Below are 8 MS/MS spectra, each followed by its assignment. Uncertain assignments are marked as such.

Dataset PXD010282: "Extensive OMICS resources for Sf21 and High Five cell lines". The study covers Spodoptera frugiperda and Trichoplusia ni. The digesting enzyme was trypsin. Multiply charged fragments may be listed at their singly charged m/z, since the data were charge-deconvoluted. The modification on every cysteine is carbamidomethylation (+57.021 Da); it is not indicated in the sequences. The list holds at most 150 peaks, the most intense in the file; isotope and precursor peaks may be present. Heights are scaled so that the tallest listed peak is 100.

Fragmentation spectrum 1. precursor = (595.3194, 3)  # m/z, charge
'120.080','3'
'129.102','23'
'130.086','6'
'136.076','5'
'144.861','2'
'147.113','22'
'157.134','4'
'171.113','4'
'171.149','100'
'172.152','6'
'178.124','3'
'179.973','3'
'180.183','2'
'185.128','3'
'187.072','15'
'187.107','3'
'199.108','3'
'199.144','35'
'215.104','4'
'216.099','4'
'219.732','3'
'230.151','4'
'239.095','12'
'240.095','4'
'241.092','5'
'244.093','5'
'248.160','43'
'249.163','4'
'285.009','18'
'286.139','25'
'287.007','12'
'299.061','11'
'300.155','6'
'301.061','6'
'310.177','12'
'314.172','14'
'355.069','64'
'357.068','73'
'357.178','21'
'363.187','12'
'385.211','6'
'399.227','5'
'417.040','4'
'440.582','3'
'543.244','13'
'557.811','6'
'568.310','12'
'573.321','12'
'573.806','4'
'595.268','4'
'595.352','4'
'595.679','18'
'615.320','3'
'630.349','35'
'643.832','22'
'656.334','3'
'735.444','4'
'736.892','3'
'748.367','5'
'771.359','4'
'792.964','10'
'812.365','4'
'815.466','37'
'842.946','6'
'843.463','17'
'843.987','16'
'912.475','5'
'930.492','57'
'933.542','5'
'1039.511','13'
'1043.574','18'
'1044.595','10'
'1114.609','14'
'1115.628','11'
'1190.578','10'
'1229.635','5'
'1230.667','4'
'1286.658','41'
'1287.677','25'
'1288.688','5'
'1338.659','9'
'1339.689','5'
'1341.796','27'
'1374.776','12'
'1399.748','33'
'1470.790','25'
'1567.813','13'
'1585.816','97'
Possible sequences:
#1 IAEQLDFVNHNVRTK | 90%
Molecular formula: C78H126N24O24 | Share of listed intensity explained: 14% | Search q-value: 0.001 | Measured neutral mass: 1782.936 Da | Order taken from the database: I1-A2, Q4-L5, F7-R13
Marked peaks:
F immonium 120.08
y1-H2O+ 129.10
y1-NH3+ 130.09
y1+ 147.11
a2+ 157.13
b2+ 185.13
y2-H2O+ 230.15
y2+ 248.16
y2+ isotope 249.16
b3+ 314.17
y9++ 557.81
y10++ 615.32
y9+ 1114.61
y10+ 1229.64
y12+ 1470.79

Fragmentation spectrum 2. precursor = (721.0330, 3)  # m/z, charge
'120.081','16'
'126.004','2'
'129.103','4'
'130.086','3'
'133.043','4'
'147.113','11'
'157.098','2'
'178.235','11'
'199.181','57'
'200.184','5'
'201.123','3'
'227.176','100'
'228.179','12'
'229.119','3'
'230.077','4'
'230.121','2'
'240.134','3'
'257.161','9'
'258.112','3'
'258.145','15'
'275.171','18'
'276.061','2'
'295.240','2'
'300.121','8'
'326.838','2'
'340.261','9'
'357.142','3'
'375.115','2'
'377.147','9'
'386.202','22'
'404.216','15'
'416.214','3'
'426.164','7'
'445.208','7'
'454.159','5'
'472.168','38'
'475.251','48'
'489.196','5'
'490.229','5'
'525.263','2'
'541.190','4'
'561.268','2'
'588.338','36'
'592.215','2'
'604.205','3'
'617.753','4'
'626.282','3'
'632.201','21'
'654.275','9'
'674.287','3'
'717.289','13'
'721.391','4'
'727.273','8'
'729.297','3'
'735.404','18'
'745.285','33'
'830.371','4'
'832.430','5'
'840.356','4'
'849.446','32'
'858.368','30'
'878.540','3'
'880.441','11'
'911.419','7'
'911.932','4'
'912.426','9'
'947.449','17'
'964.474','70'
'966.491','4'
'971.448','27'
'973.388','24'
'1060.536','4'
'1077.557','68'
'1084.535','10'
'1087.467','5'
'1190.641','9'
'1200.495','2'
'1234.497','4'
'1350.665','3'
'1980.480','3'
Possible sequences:
#1 ILIPSDGDCILDNFLAEQK | 99%
Molecular formula: C95H153N23O32S | Share of listed intensity explained: 74% | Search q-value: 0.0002 | Protein's organism: Trichoplusia ni | Measured neutral mass: 2160.077 Da | Order taken from the database: P4-D8
Marked peaks:
F immonium 120.08
y1-H2O+ 129.10
y1-NH3+ 130.09
C(cam) immonium 133.04
y1+ 147.11
a2+ 199.18
a2+ isotope 200.18
internal-LD-CO 201.12
b2+ 227.18
b2+ isotope 228.18
internal-LD 229.12
internal-DN 230.08
y2-H2O+ 257.16
y2-NH3+ 258.15
y2+ 275.17
internal-PSD 300.12
b3+ 340.26
internal-PSDG 357.14
internal-SDGD 375.12
internal-DNF 377.15
y3-H2O+ 386.20
y3+ 404.22
internal-PSDGD 472.17
y4+ 475.25
internal-LDNF 490.23
y5+ 588.34
internal-PSDGDC 632.20
y6+ 735.40
y7+ 849.45
y16++ 911.42
y8-NH3+ 947.45
y8+ 964.47
b9+ 971.45
y9-NH3+ 1060.54
y9+ 1077.56
b10+ 1084.54
y10+ 1190.64
y11+ 1350.67

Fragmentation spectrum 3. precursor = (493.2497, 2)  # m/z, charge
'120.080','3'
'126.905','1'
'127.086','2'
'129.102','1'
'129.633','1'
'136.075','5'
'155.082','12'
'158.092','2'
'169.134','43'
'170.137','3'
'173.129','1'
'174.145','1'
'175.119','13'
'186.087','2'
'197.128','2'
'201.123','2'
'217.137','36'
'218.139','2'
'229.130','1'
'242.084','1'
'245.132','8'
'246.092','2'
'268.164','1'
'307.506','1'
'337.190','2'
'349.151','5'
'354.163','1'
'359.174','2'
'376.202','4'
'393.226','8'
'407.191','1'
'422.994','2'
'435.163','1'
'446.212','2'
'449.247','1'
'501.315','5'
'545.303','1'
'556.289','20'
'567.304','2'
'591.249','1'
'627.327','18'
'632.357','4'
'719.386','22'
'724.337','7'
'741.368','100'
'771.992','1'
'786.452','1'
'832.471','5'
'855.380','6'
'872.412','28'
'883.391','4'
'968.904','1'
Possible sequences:
#1 LMNAYFAR | 99%
Molecular formula: C45H68N12O11S | Share of listed intensity explained: 68% | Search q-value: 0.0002 | Measured neutral mass: 984.485 Da | Order taken from the database: F6-A7
Marked peaks:
F immonium 120.08
Y immonium 136.08
y1-NH3+ 158.09
y1+ 175.12
internal-NA 186.09
a2+ 217.14
a2+ isotope 218.14
y2-NH3+ 229.13
b2+ 245.13
internal-MN 246.09
internal-NAY 349.15
b3+ 359.17
y3-NH3+ 376.20
y3+ 393.23
y4+ 556.29
y5+ 627.33
y6-NH3+ 724.34
y6+ 741.37
y7-NH3+ 855.38
y7+ 872.41

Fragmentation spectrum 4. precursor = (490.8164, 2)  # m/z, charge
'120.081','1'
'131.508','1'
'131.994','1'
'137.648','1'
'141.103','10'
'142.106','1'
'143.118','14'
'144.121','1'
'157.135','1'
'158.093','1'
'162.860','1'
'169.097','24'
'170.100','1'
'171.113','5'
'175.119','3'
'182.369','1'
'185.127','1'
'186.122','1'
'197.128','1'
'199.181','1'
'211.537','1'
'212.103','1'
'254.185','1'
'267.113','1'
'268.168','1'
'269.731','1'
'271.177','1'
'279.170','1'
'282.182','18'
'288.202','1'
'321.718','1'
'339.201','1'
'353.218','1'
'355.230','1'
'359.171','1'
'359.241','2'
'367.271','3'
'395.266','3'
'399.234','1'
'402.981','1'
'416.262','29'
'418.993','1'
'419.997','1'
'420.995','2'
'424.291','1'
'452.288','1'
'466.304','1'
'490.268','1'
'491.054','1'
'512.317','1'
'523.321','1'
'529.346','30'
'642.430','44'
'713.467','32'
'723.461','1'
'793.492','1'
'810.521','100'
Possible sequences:
#1 AVPALLGALR | 99%
Molecular formula: C45H81N13O11 | Share of listed intensity explained: 96% | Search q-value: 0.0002 | Protein's organism: Trichoplusia ni | Measured neutral mass: 979.618 Da | Order taken from the database: A1-V2
Marked peaks:
internal-PA-CO 141.10
internal-PA-CO isotope 142.11
a2+ 143.12
a2+ isotope 144.12
internal-AL-CO 157.14
y1-NH3+ 158.09
internal-PA 169.10
internal-PA isotope 170.10
b2+ 171.11
y1+ 175.12
internal-AL 185.13
internal-VP 197.13
b3+ 268.17
y2-NH3+ 271.18
internal-PAL 282.18
y2+ 288.20
y6++ 321.72
b4+ 339.20
y3+ 359.24
internal-PALL 395.27
y4-NH3+ 399.23
y4+ 416.26
a5+ 424.29
b5+ 452.29
y5-NH3+ 512.32
internal-PALLGA 523.32
y5+ 529.35
y6+ 642.43
y7+ 713.47
y8-NH3+ 793.49
y8+ 810.52

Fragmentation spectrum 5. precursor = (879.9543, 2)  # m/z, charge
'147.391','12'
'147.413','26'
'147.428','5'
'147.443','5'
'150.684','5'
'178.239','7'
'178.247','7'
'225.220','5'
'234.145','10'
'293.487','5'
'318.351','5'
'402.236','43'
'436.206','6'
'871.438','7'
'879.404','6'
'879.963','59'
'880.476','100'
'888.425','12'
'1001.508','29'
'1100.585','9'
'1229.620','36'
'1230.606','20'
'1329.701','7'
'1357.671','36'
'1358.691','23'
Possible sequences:
#1 RDQPYVEIVEQPASK | 90%
Molecular formula: C77H123N21O26 | Share of listed intensity explained: 51% | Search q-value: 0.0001 | Measured neutral mass: 1757.894 Da | Order taken from the database: R1-E7, P12-A13, S14-K15
Marked peaks:
y2+ 234.15
y4+ 402.24
b7-NH3++ 436.21
parent-NH3++ 871.44
parent++ 879.96
b7+ 888.43
b8+ 1001.51
b9+ 1100.59
b10+ 1229.62
b11+ 1357.67

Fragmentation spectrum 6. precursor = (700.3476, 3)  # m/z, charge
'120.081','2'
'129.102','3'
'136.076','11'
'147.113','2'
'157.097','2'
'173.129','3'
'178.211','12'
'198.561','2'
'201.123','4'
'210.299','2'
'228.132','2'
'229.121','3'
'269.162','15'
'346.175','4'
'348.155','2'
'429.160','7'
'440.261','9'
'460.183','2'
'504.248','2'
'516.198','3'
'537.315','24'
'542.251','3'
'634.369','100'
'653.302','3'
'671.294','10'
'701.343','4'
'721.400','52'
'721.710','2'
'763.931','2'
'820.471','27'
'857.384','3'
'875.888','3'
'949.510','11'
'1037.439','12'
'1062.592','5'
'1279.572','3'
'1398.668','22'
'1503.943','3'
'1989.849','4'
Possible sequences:
#1 LSYASSPESDLEVSPPPAPR | 90%
Molecular formula: C92H143N23O33 | Share of listed intensity explained: 76% | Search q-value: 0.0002 | Measured neutral mass: 2098.021 Da | Order taken from the database: L1-S2, Y3-D10, P17-R20
Marked peaks:
Y immonium 136.08
a2+ 173.13
b2+ 201.12
internal-DL 229.12
y5++ 269.16
b3-H2O+ 346.18
internal-PESD 429.16
y4+ 440.26
b5-H2O+ 504.25
y5+ 537.32
y6+ 634.37
y7+ 721.40
y8+ 820.47
y9+ 949.51
b10+ 1037.44
y10+ 1062.59
b12+ 1279.57

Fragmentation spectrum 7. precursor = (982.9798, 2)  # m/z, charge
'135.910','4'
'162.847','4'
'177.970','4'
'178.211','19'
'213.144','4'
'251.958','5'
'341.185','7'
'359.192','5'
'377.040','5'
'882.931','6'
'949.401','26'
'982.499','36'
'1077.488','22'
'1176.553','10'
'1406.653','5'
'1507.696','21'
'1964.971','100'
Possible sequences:
#1 VTGTVTTEVKGEGSGDNTGR | 90%
Molecular formula: C78H133N25O34 | Share of listed intensity explained: 36% | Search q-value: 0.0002 | Measured neutral mass: 1963.945 Da | Order taken from the database: V1-T2, G3-T4, T7-E8, G11-R20
Marked peaks:
b4-H2O+ 341.19
b4+ 359.19
y18++ 882.93
y10+ 949.40
y11+ 1077.49
y12+ 1176.55
y14+ 1406.65
y15+ 1507.70

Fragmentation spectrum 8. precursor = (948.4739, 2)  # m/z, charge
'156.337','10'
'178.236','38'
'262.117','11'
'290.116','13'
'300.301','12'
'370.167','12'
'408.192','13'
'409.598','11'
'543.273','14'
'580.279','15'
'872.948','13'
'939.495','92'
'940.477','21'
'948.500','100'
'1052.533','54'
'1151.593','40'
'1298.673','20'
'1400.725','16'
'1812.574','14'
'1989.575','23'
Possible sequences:
#1 (pyro)-QNLSATFVNAFVNAGFGR | 60%
Measured neutral mass: 1894.933 Da
Marked peaks:
internal-GFG 262.12
b4-H2O+ 408.19
b6-H2O+ 580.28
y10+ 1052.53
y11+ 1151.59
y12+ 1298.67